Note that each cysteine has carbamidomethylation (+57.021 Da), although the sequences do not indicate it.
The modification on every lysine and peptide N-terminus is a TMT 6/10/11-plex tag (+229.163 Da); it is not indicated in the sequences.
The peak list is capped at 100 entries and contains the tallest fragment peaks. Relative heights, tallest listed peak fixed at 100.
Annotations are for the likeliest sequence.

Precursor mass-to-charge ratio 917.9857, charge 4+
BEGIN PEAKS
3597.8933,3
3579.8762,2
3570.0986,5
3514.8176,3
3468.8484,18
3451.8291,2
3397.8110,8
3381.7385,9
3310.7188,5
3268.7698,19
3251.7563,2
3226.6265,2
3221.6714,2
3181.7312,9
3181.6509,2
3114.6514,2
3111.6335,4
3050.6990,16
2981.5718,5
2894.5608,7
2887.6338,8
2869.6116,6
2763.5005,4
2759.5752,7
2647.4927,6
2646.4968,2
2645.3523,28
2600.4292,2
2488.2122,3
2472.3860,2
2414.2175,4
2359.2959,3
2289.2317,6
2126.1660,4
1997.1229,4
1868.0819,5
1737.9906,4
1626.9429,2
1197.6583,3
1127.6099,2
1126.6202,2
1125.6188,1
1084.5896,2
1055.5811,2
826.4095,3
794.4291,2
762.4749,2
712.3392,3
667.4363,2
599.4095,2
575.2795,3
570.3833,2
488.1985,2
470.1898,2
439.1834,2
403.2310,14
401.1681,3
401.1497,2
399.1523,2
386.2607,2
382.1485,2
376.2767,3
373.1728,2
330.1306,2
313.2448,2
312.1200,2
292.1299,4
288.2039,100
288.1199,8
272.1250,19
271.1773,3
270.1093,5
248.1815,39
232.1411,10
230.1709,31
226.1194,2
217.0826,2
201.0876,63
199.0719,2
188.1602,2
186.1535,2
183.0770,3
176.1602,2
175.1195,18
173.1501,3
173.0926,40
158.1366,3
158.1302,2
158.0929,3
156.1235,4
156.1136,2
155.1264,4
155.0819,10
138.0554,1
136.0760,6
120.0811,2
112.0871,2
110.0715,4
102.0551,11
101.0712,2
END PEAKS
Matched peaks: y(1)+ (175.12), y(2)+ (288.20), y(3)+ (403.23), y(5)+ (575.28), y(6)+ (712.34), y(8)+ (1126.62), y(9)+ (1197.66), b(24)+ (3381.74), y(1)-NH3+ (158.09), y(2)-NH3+ (271.18), y(24)-H2O+ (3221.67), int(AES-H2O) (270.11), int(AES) (288.12), int(EAE-H2O) (312.12), int(EAE) (330.13), int(GDDL) (401.17), int(QIK) (599.41), int(YQIK) (762.47), Imm-Q (101.07), Imm-E (102.06), Imm-H (110.07), Imm-R-NH3 (112.09), Imm-Y (136.08), whole tag (230.17)
Interpretation: AEAESMYQIKYEELQSLAGKHGDDLR (90%)
PTMs: only the fixed ones | Chemical formula: C152[13C]12H261N38[15N]3O51S | Precursor error: +0.3 ppm | Protein match: Keratin, type II cytoskeletal 8 (KRT8, P05787) | Position in protein: 276-301 | Organism: Homo sapiens | Precursor neutral mass: 3667.914 Da | Stretches of unproven order: A1-L17, G19-K20, G22-D23

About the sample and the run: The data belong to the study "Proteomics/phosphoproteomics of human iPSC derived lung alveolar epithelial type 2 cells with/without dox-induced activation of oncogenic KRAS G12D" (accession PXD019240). Sample: Homo sapiens. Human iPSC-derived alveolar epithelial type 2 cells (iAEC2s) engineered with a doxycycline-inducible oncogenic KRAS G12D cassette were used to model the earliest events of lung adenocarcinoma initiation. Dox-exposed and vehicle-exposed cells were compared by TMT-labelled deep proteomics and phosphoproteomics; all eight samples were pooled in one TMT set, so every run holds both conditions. Sample details: strain: iPSC line with NKX2-1 GFP and SFTPC tdTomato reporters; material: iPSC-derived alveolar epithelial type 2 cells; genotype: doxycycline-inducible KRAS G12D in AAVS1; extract: whole proteome; tmt mix: doxycycline vs vehicle. The protease here was trypsin. Run on Q Exactive HF-X. Charge deconvolution was applied to those fragments whose charge was readable.